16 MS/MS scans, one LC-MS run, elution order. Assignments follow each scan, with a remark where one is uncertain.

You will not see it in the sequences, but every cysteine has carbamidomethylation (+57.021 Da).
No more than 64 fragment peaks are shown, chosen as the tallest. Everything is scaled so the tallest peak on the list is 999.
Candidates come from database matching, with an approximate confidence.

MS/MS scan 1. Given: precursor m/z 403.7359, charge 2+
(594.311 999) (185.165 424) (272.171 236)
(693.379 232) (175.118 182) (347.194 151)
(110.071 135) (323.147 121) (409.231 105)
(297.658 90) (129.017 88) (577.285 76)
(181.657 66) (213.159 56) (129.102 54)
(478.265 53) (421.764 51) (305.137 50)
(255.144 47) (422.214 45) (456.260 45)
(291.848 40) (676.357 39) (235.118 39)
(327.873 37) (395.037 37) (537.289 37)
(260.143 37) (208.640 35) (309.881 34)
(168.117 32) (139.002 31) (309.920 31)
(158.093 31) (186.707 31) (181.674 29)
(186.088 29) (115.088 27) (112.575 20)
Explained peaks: y1 at 175.118, y2 at 272.171, y3 at 409.231, y4 at 537.289, y5 at 594.311, y5^2+ at 297.658, y6 at 693.379, y6^2+ at 347.194, b2 at 213.159, y1-17 at 158.093, y2-17 at 255.144, y5-17 at 577.285, y6-17 at 676.357, a2 at 185.165, internal-GQ at 186.088, internal-HP at 235.118, internal-GQH at 323.147, internal-VGQH at 422.214, Imm-H at 110.071
Peptide call: LVGQHPR
Conf.: very strong, 99%
Calculated mass: 805.4559 Da
Precursor error: +1.7 ppm
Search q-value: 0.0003

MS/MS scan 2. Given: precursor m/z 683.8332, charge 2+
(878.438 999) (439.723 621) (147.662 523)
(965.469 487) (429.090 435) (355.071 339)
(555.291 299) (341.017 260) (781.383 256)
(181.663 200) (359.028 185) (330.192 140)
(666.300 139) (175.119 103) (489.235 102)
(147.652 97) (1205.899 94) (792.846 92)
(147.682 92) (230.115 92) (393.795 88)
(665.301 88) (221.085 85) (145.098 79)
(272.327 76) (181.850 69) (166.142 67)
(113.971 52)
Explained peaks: y1 at 175.119, y5 at 555.291, y7 at 781.383, y8 at 878.438, y8^2+ at 439.723, y9 at 965.469, b5 at 489.235, a2 at 145.098, internal-TQ at 230.115
Peptide call: TATQSPPEPAPDR
Conf.: strong, 90%
Calculated mass: 1365.6525 Da
Precursor error: -0.4 ppm
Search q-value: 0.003

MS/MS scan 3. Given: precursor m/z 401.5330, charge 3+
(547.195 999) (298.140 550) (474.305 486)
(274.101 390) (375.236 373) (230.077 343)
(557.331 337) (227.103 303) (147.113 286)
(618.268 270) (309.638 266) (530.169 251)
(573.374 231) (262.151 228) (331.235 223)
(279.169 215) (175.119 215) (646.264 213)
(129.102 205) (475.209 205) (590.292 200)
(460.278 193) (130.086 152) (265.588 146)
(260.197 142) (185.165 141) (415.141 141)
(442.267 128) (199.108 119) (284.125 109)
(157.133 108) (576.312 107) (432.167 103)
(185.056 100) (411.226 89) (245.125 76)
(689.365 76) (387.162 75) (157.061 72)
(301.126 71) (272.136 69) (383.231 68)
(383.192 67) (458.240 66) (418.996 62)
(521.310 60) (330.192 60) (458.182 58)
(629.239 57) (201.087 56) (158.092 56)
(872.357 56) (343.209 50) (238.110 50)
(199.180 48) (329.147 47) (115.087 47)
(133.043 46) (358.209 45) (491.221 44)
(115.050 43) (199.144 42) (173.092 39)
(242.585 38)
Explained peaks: y1 at 147.113, y2 at 260.197, y3 at 331.235, y4 at 460.278, y5 at 557.331, y5^2+ at 279.169, b3 at 432.167, b4 at 547.195, b4^2+ at 274.101, b5 at 646.264, b7 at 872.357, y1-18 at 129.102, y1-17 at 130.086, y4-18 at 442.267, b3-17 at 415.141, b4-17 at 530.169, b4-17^2+ at 265.588, b5-17 at 629.239, a1 at 133.043, a5 at 618.268, internal-PEA at 298.140, internal-DRD at 387.162, internal-PEAL at 411.226
Peptide call: CDRDVPEALK
Conf.: very strong, 99%
Calculated mass: 1201.5761 Da
Precursor error: +0.9 ppm
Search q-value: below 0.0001

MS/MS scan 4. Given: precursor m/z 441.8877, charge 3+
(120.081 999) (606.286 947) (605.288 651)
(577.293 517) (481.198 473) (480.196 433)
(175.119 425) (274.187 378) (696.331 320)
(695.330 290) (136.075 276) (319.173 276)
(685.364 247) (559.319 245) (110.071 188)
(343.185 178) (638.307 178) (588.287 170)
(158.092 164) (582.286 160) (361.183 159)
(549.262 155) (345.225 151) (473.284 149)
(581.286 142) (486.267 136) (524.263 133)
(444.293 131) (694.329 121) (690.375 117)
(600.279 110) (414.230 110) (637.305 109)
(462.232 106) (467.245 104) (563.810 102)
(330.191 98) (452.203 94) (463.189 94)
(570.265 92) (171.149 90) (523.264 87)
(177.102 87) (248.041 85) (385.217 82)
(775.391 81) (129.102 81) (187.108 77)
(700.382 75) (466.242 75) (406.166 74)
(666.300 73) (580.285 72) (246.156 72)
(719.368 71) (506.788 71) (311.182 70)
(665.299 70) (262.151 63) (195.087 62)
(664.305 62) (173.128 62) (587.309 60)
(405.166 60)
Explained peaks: y1 at 175.119, y3 at 361.183, y4 at 462.232, y5 at 549.262, y6 at 606.286, y7 at 719.368, b3 at 311.182, b5 at 605.288, b7 at 775.391, y1-17 at 158.092, a5 at 577.293, Imm-Y at 136.075
Peptide call: RPGMYIGSTGER
Conf.: very strong, 99%
Calculated mass: 1322.6401 Da
Precursor error: +0.9 ppm
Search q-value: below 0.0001
Apparently also in the isolation window: HGGGGGGFGGGGFGSR/3 at m/z 440.87, with b2 at 195.087, y2 at 262.151, y3 at 319.173, y4 at 466.242, b7 at 480.196, y5 at 523.264, y6 at 580.285, y7 at 637.305, y8 at 694.329

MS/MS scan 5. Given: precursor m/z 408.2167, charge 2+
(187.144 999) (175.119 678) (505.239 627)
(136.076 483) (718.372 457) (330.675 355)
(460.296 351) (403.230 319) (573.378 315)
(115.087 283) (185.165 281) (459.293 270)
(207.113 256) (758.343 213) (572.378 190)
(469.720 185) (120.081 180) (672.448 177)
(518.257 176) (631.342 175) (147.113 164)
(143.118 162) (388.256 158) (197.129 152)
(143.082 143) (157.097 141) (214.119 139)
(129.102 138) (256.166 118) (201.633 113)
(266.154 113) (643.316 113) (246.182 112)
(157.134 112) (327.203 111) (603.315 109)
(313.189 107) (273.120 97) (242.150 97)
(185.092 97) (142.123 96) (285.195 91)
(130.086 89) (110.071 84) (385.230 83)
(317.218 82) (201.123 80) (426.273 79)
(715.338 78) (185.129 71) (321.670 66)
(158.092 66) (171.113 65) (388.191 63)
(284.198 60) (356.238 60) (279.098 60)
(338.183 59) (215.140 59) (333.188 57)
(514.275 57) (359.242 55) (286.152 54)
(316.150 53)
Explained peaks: y1 at 175.119, y3 at 403.230, y4 at 518.257, y5 at 631.342, y6 at 718.372, b2 at 185.092, y1-17 at 158.092, y2-17 at 273.120, a2 at 157.097
Peptide call: PSIDIDR
Conf.: very strong, 99%
Calculated mass: 814.4185 Da
Precursor error: +0.4 ppm
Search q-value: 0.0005
Apparently also in the isolation window: AAVIAAAVK/2 at m/z 407.26, with b2 at 143.082, y1 at 147.113, b3 at 242.150, y2 at 246.182, y3 at 317.218, y4 at 388.256, b5 at 426.273, y5 at 459.293, y6 at 572.378

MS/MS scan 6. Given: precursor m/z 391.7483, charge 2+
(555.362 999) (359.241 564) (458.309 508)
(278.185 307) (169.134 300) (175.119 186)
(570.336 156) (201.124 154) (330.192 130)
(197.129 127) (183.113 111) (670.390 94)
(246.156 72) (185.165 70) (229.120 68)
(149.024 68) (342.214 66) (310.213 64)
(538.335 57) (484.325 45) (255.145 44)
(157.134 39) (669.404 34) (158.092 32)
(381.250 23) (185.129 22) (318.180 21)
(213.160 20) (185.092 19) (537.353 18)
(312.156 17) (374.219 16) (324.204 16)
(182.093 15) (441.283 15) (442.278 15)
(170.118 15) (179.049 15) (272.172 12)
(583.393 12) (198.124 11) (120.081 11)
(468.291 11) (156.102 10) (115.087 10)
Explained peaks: y1 at 175.119, y2 at 272.172, y4 at 442.278, y5 at 555.362, y5^2+ at 278.185, y1-17 at 158.092, y2-17 at 255.145, y5-17 at 538.335, internal-LGIP at 381.250
Peptide call: AGVLGIPR
Conf.: very weak, 35%
Not ruled out: IVGAGLPR [very weak, 25%]
More than one peptide fits the precursor and some of the fragments.

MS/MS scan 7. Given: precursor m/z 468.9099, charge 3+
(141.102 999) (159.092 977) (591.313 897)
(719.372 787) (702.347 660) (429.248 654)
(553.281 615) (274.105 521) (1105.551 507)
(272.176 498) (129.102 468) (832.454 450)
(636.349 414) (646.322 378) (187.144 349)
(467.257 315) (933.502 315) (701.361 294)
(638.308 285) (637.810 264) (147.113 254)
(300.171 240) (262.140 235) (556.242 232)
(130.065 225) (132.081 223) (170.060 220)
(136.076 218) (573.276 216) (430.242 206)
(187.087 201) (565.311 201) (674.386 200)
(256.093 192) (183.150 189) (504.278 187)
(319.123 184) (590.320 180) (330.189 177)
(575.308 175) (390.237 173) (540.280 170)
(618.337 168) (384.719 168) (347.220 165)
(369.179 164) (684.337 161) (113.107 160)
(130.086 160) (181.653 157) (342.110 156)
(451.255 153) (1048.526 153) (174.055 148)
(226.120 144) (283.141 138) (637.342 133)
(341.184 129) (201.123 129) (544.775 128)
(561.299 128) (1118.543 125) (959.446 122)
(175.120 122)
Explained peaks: y1 at 147.113, y2 at 262.140, y3 at 390.237, y4 at 504.278, y5 at 591.313, y6 at 719.372, y7 at 832.454, y8 at 933.502, y8^2+ at 467.257, y9 at 1048.526, y10 at 1105.551, y10^2+ at 553.281, y11^2+ at 646.322, b2 at 300.171, b5 at 573.276, y1-18 at 129.102, y1-17 at 130.086, y6-18 at 701.361, y6-17 at 702.347, y11-17^2+ at 637.810, a2 at 272.176, internal-GDT-18 at 256.093, internal-GDT at 274.105, Imm-W at 159.092, y11-17^2+ isotope at 638.308
Peptide call: IWGDTLQSNKDK
Conf.: very strong, 99%
Calculated mass: 1403.7045 Da
Precursor error: +2.4 ppm
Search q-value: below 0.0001

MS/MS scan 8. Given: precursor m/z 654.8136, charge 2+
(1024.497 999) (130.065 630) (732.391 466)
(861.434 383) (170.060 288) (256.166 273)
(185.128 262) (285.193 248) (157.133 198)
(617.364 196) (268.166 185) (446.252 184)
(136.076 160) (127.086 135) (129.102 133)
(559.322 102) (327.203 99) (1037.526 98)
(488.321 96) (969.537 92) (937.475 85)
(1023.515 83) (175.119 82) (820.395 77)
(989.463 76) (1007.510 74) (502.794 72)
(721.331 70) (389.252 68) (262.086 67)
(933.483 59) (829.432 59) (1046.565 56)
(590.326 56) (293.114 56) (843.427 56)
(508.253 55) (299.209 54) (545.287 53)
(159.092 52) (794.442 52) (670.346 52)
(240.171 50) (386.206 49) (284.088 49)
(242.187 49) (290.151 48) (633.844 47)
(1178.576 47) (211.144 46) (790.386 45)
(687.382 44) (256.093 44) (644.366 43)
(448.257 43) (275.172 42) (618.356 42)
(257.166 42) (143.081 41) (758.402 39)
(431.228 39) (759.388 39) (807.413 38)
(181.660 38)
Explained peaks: y1 at 175.119, y4 at 545.287, y5 at 644.366, y6 at 758.402, y7 at 829.432, y8 at 989.463, Imm-Y at 136.076
Peptide call: YGVCANVICPR
Conf.: strong, 90%
Calculated mass: 1307.6115 Da
Precursor error: +0.9 ppm
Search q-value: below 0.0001
Apparently also in the isolation window: NM[Oxidation]LLVSECVAR/2 at m/z 654.33, with b2 at 262.086, y6 at 721.331, y7 at 820.395, y8 at 933.483, y9 at 1046.565

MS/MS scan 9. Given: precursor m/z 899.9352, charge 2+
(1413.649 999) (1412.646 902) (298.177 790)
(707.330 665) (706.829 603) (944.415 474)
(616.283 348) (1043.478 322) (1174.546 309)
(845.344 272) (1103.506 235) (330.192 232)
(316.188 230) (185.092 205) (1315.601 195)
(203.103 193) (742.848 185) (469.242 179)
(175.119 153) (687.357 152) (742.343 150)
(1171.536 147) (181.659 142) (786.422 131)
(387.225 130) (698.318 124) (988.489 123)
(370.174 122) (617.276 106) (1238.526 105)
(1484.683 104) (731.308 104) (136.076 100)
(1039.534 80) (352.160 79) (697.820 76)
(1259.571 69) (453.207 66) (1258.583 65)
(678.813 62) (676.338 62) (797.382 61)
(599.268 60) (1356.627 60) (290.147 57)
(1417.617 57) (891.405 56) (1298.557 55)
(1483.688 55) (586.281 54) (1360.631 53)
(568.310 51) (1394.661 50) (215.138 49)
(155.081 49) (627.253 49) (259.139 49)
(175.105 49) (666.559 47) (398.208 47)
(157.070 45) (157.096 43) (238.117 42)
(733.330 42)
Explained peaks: y1 at 175.119, y2 at 290.147, y3 at 453.207, y4 at 616.283, y5 at 731.308, y6 at 845.344, y7 at 944.415, y8 at 1043.478, y9 at 1171.536, y9^2+ at 586.281, y10 at 1258.583, y11 at 1315.601, y12 at 1412.646, y12^2+ at 706.829, y13 at 1483.688, y13^2+ at 742.343, b2 at 203.103, b3 at 316.188, b4 at 387.225, y11-17 at 1298.557, y12-18 at 1394.661, y12-18^2+ at 697.820, y12-17^2+ at 698.318, y13-18^2+ at 733.330, b2-18 at 185.092, b3-18 at 298.177, a2 at 175.105, internal-PG at 155.081, internal-TI at 215.138, internal-PGSQ at 370.174, internal-PGSQV at 469.242, internal-PGSQVV at 568.310, Imm-Y at 136.076, y12^2+ isotope at 707.330, y13^2+ isotope at 742.848, y12 isotope at 1413.649
Peptide call: TTIAPGSQVVNDYYDR
Conf.: very strong, 99%
Calculated mass: 1797.8533 Da
Precursor error: +1.4 ppm
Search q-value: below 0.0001
Apparently also in the isolation window: YGYGWADSDVAGANAQR/2 at m/z 900.90, with y7 at 687.357, y8 at 786.422, y10 at 988.489, y11 at 1103.506, y12 at 1174.546, y13 at 1360.631

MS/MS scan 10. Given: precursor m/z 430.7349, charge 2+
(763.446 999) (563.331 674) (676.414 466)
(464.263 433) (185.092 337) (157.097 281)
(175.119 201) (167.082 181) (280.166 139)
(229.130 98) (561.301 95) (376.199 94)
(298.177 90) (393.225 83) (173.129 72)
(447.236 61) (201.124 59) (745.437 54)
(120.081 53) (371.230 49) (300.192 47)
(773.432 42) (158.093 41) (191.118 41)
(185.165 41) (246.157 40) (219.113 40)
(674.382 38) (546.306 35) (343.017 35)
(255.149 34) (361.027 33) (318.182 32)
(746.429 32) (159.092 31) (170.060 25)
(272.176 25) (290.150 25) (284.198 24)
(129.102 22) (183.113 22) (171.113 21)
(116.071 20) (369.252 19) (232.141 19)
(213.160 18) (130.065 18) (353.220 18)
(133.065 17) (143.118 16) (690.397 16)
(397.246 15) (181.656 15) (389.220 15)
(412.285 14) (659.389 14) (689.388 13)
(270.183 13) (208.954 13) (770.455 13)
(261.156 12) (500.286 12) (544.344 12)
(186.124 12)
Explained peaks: y1 at 175.119, y2 at 232.141, y5 at 561.301, y6 at 674.382, b4 at 500.286, y1-17 at 158.093, a2 at 272.176, Imm-W at 159.092
Peptide call: WLSLEGR
Conf.: strong, 90%
Calculated mass: 859.4552 Da
Precursor error: +0.1 ppm
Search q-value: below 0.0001

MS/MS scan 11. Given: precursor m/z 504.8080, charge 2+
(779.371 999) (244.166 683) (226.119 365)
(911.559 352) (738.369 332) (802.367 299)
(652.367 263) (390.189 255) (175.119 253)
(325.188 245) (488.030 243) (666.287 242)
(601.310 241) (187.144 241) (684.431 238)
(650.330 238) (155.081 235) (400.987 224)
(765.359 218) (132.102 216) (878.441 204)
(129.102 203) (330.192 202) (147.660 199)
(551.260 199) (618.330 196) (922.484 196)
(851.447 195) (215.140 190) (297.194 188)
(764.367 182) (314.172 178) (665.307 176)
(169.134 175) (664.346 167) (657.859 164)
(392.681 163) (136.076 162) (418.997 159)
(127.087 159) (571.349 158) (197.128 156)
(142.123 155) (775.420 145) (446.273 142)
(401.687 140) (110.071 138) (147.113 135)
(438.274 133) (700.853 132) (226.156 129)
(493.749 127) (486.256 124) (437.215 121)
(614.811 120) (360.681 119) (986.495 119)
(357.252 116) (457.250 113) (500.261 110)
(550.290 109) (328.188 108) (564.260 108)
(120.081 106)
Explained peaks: y1 at 147.113, y2 at 244.166, y3 at 357.252, y5 at 571.349, y6 at 684.431, y9 at 911.559, b2 at 155.081, b3 at 226.119, b4 at 325.188, b5 at 438.274, b7 at 652.367, y1-18 at 129.102, y2-18 at 226.156, a2 at 127.087, a4 at 297.194, internal-LVD at 328.188
Peptide call: PGAVLVDIPK
Conf.: strong, 90%
Calculated mass: 1007.6015 Da
Precursor error: -0.1 ppm

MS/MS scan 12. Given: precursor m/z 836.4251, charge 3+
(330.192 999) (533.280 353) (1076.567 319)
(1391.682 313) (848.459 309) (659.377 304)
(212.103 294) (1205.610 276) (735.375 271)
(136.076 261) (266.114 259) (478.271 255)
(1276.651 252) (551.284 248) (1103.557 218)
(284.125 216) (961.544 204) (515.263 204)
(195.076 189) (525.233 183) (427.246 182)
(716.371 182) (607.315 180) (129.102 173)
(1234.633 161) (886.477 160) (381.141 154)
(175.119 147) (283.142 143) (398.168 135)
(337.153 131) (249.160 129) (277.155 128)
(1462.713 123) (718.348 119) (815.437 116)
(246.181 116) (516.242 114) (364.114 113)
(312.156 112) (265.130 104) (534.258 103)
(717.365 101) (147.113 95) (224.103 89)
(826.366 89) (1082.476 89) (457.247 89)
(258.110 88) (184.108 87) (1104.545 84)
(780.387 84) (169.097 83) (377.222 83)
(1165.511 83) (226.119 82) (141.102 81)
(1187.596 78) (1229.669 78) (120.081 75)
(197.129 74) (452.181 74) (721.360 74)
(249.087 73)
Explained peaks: y1 at 175.119, y6 at 716.371, y7 at 815.437, y8 at 886.477, b2 at 277.155, a2 at 249.160, Imm-Y at 136.076
Peptide call: LYLPPSQDPVYGYQAVNVEAQR
Conf.: strong, 90%
Calculated mass: 2506.2492 Da
Precursor error: +1.7 ppm
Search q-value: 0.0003
Apparently also in the isolation window: NPADAEDLLQETMVK/2 at m/z 837.41, with y1 at 147.113, b2 at 212.103, y2 at 246.181, b3 at 283.142, y3 at 377.222, b4 at 398.168, y4 at 478.271, y5 at 607.315, y6 at 735.375, b8 at 826.366, y7 at 848.459, y8 at 961.544, y9 at 1076.567, y10 at 1205.610, y11 at 1276.651, y12 at 1391.682, y13 at 1462.713

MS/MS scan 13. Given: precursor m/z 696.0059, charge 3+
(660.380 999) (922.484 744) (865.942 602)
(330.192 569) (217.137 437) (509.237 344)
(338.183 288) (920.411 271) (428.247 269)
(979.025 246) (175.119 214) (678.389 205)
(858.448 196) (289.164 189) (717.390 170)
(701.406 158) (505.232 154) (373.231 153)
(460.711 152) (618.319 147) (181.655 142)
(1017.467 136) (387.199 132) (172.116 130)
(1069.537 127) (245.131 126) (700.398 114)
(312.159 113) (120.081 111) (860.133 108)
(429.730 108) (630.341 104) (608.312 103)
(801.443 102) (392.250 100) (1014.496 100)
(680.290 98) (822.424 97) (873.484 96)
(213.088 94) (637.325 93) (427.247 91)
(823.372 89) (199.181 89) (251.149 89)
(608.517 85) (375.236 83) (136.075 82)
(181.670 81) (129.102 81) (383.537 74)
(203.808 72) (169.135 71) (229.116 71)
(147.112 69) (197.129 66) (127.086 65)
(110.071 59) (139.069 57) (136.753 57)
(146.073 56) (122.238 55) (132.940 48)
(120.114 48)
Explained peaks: y1 at 175.119, y2 at 338.183, y7 at 823.372, y8 at 920.411, y8^2+ at 460.711, y9 at 1017.467, y9^2+ at 509.237, b2 at 251.149, b5 at 630.341, b7 at 858.448, b7^2+ at 429.730, b9 at 1069.537, Imm-H at 110.071, Imm-Y at 136.075
Peptide call: IHLHELDPNPPGPESDYR
Conf.: strong, 90%
Calculated mass: 2084.9916 Da
Precursor error: +2.1 ppm
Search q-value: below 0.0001

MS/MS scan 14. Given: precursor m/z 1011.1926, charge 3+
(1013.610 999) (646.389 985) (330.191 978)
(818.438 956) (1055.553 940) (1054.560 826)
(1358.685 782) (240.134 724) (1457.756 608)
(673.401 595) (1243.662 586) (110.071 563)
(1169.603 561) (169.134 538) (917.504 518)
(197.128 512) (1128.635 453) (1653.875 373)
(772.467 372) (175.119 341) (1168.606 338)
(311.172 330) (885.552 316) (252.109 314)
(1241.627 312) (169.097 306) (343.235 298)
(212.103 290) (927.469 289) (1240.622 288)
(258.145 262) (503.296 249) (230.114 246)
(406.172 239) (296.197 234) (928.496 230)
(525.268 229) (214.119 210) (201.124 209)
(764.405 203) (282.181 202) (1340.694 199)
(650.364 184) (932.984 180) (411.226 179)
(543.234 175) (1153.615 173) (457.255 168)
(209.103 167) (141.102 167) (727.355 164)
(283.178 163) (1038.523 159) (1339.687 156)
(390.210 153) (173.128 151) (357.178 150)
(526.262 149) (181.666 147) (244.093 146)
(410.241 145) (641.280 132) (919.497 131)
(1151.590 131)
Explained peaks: y1 at 175.119, y6 at 646.389, y8 at 818.438, y9 at 917.504, y10 at 1054.560, y11 at 1169.603, y12 at 1240.622, y13 at 1339.687, b3 at 230.114, b7 at 650.364, b8 at 764.405, b9 at 927.469, b11 at 1168.606, b3-18 at 212.103, b4-18 at 311.172, b11-17 at 1151.590, internal-LPA at 282.181, internal-IQD at 357.178, internal-NYQ at 406.172, internal-QLPA at 410.241, internal-PAIQD at 525.268, internal-HNYQ at 543.234, Imm-H at 110.071, y12 isotope at 1241.627, y13 isotope at 1340.694
Peptide call: GATVLAHNYQLPAIQDVADHVGDSLALSR
Conf.: strong, 90%
Calculated mass: 3030.5523 Da
Precursor error: +1.2 ppm
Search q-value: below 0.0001

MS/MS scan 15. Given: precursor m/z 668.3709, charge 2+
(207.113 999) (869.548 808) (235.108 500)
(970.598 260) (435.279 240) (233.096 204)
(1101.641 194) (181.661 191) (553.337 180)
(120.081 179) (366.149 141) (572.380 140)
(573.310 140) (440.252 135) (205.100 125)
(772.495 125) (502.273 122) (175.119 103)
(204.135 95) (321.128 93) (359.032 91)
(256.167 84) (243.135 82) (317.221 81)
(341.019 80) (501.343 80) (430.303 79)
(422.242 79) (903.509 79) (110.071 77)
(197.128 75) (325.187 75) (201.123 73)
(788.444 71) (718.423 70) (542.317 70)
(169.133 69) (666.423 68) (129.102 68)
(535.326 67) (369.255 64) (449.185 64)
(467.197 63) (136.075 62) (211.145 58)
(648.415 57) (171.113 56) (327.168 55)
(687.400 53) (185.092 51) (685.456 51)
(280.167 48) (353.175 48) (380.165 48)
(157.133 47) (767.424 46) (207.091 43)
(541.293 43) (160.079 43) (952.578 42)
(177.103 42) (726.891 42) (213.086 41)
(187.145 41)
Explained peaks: y2 at 204.135, y3 at 317.221, y4 at 430.303, y5 at 501.343, y6 at 572.380, y7 at 685.456, y8 at 772.495, y9 at 869.548, y9^2+ at 435.279, y10 at 970.598, y11 at 1101.641, b2 at 235.108, b3 at 366.149, b4 at 467.197, y1-18 at 129.102, y10-18 at 952.578, y11-18^2+ at 542.317, b4-18 at 449.185, a2 at 207.113, internal-LG at 171.113, internal-PS at 185.092, internal-SI at 201.123, internal-MT-28 at 205.100, internal-MT at 233.096, internal-IAA at 256.167, internal-FMT at 380.165, internal-PSIAA at 440.252, internal-PSIAAL at 553.337, Imm-F at 120.081
Peptide call: SFMTPSIAALLGK
Conf.: very strong, 99%
Calculated mass: 1334.7268 Da
Precursor error: +0.3 ppm
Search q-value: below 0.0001

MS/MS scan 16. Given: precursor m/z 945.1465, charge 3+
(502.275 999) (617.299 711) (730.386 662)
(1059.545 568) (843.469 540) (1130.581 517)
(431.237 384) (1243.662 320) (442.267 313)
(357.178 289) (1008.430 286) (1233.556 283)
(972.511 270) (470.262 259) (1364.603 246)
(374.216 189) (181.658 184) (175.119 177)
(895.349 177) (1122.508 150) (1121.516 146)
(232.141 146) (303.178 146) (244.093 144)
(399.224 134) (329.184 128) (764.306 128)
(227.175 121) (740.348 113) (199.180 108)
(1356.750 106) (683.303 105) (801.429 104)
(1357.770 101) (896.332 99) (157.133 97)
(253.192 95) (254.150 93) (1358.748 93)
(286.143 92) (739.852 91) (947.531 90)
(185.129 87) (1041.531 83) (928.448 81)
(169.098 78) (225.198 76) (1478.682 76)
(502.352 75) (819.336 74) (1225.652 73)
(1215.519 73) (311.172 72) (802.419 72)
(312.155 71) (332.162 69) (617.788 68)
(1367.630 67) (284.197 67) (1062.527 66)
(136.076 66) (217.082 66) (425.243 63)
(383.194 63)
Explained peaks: y1 at 175.119, y2 at 232.141, y3 at 303.178, y4 at 374.216, y5 at 431.237, y6 at 502.275, y7 at 617.299, y8 at 730.386, y9 at 843.469, y10 at 972.511, y11 at 1059.545, y12 at 1130.581, y13 at 1243.662, y14 at 1356.750, b2 at 185.129, b4 at 357.178, b5 at 470.262, b13 at 1233.556, b14 at 1364.603, y11-18 at 1041.531, y13-18 at 1225.652, a2 at 157.133, a4 at 329.184, a5 at 442.267, internal-PA at 169.098, internal-IL-28 at 199.180, internal-SE at 217.082, internal-IL at 227.175, internal-ADG at 244.093, internal-PAY at 332.162, internal-DGLP at 383.194, Imm-Y at 136.076
Peptide call: LADGLPAYGSCAGMILLASEILDAGAAGR
Conf.: very strong, 99%
Calculated mass: 2832.4150 Da
Precursor error: +0.9 ppm
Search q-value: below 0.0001

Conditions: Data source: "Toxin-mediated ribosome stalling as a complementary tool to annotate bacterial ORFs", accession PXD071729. The sample is from Mycobacterium tuberculosis H37Rv. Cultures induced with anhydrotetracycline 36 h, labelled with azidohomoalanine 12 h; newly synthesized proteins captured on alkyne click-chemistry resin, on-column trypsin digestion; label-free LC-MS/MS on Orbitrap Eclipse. Enzyme: trypsin. Spectra were acquired on Orbitrap Eclipse.